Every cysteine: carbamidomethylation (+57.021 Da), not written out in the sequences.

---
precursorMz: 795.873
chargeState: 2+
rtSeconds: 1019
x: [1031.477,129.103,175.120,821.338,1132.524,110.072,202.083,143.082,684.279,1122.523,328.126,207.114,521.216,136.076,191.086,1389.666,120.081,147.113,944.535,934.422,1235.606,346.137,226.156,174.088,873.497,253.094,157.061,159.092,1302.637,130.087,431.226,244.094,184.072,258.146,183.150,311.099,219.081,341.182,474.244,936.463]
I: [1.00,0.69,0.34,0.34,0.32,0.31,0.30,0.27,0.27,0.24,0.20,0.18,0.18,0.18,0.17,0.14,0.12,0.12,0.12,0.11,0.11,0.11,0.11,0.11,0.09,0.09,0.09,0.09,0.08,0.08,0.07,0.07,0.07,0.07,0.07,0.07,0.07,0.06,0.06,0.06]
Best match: NSSGLTPLHYACDR (0.99)
Calculated mass: 1589.7256 Da
From protein: Acyl-CoA-binding protein, putative (PF3D7_1119000, Q8IIH7)
Protein positions: 292-305
Organism: Plasmodium falciparum
Precursor neutral mass: 1589.731 Da
Explained peaks:
y_1: 175.120
y_4: 521.216
y_5: 684.279
y_6: 821.338
y_7: 934.422
y_8: 1031.477
y_9: 1132.524
y_11: 1302.637
y_12: 1389.666
b_2: 202.083
b_4: 346.137
b_2-H2O: 184.072
b_4-H2O: 328.126
a_2: 174.088
SGL internal: 258.146
imm H: 110.072
imm Y: 136.076

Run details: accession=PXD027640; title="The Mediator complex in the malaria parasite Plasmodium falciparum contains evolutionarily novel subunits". Material from Plasmodium falciparum 3D7 was analysed. Protease used: trypsin. Recorded on Q Exactive.